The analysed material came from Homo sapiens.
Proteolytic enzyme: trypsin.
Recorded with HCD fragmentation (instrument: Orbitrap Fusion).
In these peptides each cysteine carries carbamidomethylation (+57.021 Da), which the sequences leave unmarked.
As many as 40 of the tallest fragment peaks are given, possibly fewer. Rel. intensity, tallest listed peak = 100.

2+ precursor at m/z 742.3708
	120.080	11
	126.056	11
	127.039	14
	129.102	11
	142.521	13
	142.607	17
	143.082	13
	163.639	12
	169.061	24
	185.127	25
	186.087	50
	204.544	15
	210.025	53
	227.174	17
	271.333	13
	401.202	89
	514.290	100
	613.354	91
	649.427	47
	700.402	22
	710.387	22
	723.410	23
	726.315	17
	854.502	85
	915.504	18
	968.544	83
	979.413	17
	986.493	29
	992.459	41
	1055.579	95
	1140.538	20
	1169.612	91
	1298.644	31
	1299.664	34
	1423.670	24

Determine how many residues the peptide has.
13 amino acid residues.

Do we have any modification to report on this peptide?
Yes. Mods: a heavy SILAC label on R13.

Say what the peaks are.
185.127 y1+ +R(+10), 401.202 y3+ +SE, 514.290 y4+ +L, 613.354 y5+ +V, 854.502 y7+ +IQ, 968.544 y8+ +N, 1055.579 y9+ +S, 1169.612 y10+ +N, 1298.644 y11+ +E, 186.087 b2+ +AN, 723.410 y6-H2O+, 169.061 b2-NH3+, 726.315 b7-NH3+

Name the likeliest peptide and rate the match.
ANENSNIQVLSER(+10) (0.99)

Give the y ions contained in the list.
y1, y3, y4, y5, y7, y8, y9, y10 and y11.

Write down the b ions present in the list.
b2.